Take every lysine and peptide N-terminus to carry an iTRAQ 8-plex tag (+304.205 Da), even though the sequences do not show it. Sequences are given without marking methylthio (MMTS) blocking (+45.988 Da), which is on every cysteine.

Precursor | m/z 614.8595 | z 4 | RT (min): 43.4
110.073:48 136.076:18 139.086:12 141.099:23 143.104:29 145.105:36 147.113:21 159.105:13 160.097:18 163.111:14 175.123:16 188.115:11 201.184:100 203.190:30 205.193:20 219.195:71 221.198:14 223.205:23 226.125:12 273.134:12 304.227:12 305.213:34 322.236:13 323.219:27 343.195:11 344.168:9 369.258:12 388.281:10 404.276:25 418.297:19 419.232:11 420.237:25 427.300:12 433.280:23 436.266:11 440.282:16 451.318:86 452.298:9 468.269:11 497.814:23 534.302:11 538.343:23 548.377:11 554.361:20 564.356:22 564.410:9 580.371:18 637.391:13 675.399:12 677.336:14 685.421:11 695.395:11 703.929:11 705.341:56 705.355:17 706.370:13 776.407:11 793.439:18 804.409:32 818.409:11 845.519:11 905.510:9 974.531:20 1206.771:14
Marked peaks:
- y1 +K, 451.318
- y4++ +PM(ox)K, 564.356
- y6++ +LE, 685.421
- b1 +D, 420.237
- b4 +NNG, 705.341
- b5 +V, 804.409
- b7 +IG, 974.531
- tag ion, 305.213
Interpretation: DNNGVIGLLEPM(ox)KK
Match confidence: secure, 98%
Other contenders: -
PTMs: oxidation on M12 | Formula: C87[13C]21H186N27[15N]3O31S | Calculated monoisotopic mass: 2455.4237 Da | Mass error: -6.0 ppm | Matched intensity: 21% | Bonds covered: 7 of 13 | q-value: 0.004 | Protein's organism: Homo sapiens | Order not fixed by the main ion series: N2-G4, I6-G7, L9-E10, P11-K13

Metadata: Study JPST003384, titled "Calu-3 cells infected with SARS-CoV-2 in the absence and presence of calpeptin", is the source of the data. Sample source (organism): Homo sapiens. Conditions of this sample: strain: Calu-3; material: cells. Peptides were produced with trypsin as the protease. The instrument in this experiment was TripleTOF 5600.